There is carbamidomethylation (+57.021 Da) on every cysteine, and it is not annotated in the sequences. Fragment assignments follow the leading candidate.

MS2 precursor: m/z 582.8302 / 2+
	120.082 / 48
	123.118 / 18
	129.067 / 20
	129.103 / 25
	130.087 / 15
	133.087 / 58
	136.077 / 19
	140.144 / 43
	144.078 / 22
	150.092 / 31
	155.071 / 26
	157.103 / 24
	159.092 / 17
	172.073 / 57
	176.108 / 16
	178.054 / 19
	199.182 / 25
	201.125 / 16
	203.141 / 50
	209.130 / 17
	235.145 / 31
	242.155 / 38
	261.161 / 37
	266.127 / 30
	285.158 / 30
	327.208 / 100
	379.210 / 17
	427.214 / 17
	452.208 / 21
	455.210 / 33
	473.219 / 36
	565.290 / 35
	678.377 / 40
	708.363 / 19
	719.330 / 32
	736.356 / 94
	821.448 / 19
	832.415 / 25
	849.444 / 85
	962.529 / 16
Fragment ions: y2 at 203.141 | b2 at 172.073 | b3 at 285.158 | b7 at 736.356 | b8 at 849.444 | b9 at 962.529 | b7-17 at 719.330 | b8-17 at 832.415 | a2 at 144.078 | a7 at 708.363 | a8 at 821.448 | GHA internal at 266.127 | GHAL internal at 379.210 | WGHA internal at 452.208 | imm(W) at 159.092
Sequence: NGLWGHALLLA, probability 99%
Formula: C55H85N15O13
Theoretical neutral mass: 1163.6451 Da
Error: +0.6 ppm
Explained intensity: 40%
Backbone bonds with an ion: 5 of 10
Protein match: Protein transport protein Sec16A (SEC16A, O15027)
Position in protein: 1640-1650
Taxon: Homo sapiens

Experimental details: Derived from Homo sapiens. Proximity-labelling proteomics to find proteins interacting with the Kv1.3 potassium channel in Jurkat T cells. TurboID was fused to the N or C terminus of Kv1.3, or to a C-terminal fusion lacking the PDZ-binding motif, and stably expressed. Biotinylated proteins (streptavidin pull-down) and whole-cell proteomes were compared with untransduced control cells (n=3 per group). enzyme=trypsin. Data were collected on Q Exactive. Where isotope peaks gave a fragment's charge, it was converted to its singly charged m/z.